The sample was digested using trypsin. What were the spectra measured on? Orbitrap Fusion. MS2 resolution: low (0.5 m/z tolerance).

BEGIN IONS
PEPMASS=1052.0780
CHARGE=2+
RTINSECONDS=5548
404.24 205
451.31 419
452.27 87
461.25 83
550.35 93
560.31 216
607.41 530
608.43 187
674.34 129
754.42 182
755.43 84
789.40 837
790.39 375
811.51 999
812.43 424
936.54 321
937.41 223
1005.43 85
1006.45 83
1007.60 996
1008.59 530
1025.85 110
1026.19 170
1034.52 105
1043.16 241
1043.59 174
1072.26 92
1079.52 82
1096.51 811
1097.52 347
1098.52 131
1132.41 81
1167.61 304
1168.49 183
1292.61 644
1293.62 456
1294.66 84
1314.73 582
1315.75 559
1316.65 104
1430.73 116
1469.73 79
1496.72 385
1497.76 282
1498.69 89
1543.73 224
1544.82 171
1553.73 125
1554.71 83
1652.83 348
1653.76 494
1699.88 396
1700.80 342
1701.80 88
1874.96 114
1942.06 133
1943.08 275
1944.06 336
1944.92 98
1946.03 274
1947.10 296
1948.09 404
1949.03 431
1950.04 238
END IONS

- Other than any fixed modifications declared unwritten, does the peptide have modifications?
  Yes. Reportable: a TMTpro tag on the N-terminus, carbamidomethylation on C7 and a TMTpro tag on K14.

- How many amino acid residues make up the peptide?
  Its length is 14 residues.

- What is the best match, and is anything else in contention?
  #1 [TMTpro]-VGVNDFC[Carbamidomethyl]PVGFGVK[TMTpro] [almost certain]

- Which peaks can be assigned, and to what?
  y1 = 451.31, y2 = 550.35, y3 = 607.41, y4 = 754.42, y5 = 811.51, y7 = 1007.60, y8 = 1167.61, y9 = 1314.73, y11 = 1543.73, y13 = 1699.88, b1 = 404.24, b2 = 461.25, b3 = 560.31, b4 = 674.34, b5 = 789.40, b6 = 936.54, b7 = 1096.51, b9 = 1292.61, b11 = 1496.72, b12 = 1553.73, b13 = 1652.83, b7-NH3 = 1079.52, prec-H2O++ = 1043.16, y1 M+1 = 452.27, y3 M+1 = 608.43, y4 M+1 = 755.43, b5 M+1 = 790.39, y5 M+1 = 812.43, b6 M+1 = 937.41, y7 M+1 = 1008.59, b7 M+1 = 1097.52, y8 M+1 = 1168.49, b9 M+1 = 1293.62, y9 M+1 = 1315.75, b11 M+1 = 1497.76, y11 M+1 = 1544.82, b12 M+1 = 1554.71, y13 M+1 = 1700.80

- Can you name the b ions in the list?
  b1, b2, b3, b4, b5, b6, b7, b9, b11, b12 and b13.

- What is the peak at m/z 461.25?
  What appears at m/z 461.25 is b2, namely the first 2 residues (VG), charge 1+.

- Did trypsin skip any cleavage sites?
  No missed sites.

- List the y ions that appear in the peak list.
  y1, y2, y3, y4, y5, y7, y8, y9, y11 and y13.